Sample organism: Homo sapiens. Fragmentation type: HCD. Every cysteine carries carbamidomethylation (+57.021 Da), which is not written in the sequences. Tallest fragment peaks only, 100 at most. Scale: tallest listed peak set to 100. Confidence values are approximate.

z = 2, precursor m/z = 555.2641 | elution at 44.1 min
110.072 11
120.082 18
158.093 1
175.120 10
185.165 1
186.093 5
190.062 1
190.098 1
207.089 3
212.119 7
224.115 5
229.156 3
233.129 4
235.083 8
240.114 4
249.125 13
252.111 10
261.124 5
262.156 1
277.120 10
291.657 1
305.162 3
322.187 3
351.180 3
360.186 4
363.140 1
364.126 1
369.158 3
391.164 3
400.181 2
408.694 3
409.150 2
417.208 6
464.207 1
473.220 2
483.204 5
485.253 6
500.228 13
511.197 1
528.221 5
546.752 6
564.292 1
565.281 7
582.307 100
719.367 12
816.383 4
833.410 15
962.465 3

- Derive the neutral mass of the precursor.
  The expression (m/z − 1.00728) × 2 evaluates to 1108.514 Da.

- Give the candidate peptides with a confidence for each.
  FENHPYFR
Confidence: 0.99
Lower-ranked matches: -

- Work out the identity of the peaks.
  m/z 582.31: y4+
m/z 120.08: imm. F
m/z 833.41: y6+
m/z 249.13: a2+
m/z 500.23: a4+
m/z 719.37: y5+
m/z 110.07: imm. H
m/z 175.12: y1+
m/z 277.12: b2+
m/z 252.11: int(NH)
m/z 565.28: y4-NH3+
m/z 417.21: y6++
m/z 485.25: y3+
m/z 546.75: precursor-NH3++
m/z 224.12: int(NH-CO)
m/z 261.12: int(PY)
m/z 528.22: b4+
m/z 360.19: y5++
m/z 233.13: int(PY-CO)
m/z 816.38: y6-NH3+
m/z 408.69: y6-NH3++
m/z 305.16: y2-NH3+
m/z 322.19: y2+
m/z 391.16: b3+
m/z 473.22: y7-NH3++
m/z 511.20: b4-NH3+
m/z 564.29: y4-H2O+
m/z 291.66: y4++
m/z 158.09: y1-NH3+

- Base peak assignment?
  The signal at m/z 582.307 corresponds to y4+, namely the last 4 residues (PYFR), charge 1+.

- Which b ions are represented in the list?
  b2, b3 and b4.